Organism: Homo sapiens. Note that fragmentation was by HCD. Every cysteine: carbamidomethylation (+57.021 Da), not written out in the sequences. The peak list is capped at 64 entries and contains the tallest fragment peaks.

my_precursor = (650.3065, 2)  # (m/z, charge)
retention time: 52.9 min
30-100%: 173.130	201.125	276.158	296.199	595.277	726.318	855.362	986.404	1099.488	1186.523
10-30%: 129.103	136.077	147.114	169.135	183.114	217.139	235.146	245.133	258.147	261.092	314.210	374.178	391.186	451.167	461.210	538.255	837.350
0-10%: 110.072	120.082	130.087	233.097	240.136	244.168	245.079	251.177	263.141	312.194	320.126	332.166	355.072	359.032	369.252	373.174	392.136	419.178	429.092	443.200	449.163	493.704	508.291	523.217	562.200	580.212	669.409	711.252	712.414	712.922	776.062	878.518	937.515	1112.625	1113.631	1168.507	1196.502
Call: ISLMEMGFDEK (0.99)
Modified residues: none | Calculated mass: 1298.5887 Da | Backbone bonds with an ion: 10 of 10 | Protein match: Ubiquitin-associated domain-containing protein 1 (UBAC1, Q9BSL1) | Protein's organism: Homo sapiens | Observed mass: 1298.598 Da | Residues whose order the peaks leave open: none
Peak identities: 986.404 = y8, 855.362 = y7, 726.318 = y6, 1186.523 = y10, 595.277 = y5, 1099.488 = y9, 296.199 = b3-H2O, 201.125 = b2, 173.130 = a2, 276.158 = y2, 217.139 = LM-CO internal, 837.350 = y7-H2O, 258.147 = y2-H2O, 391.186 = y3, 261.092 = ME internal, 314.210 = b3, 129.103 = y1-H2O, 538.255 = y4, 183.114 = b2-H2O, 245.133 = LM internal, 374.178 = LME internal, 461.210 = SLME internal, 147.114 = y1, 451.167 = MGFD internal, 120.082 = imm F, 320.126 = GFD internal, 1168.507 = y10-H2O, 332.166 = SLM internal, 233.097 = ME-CO internal, 130.087 = y1-NH3, 392.136 = MEM internal, 245.079 = DE internal, 419.178 = y7-H2O++, 493.704 = y8++, 373.174 = y3-H2O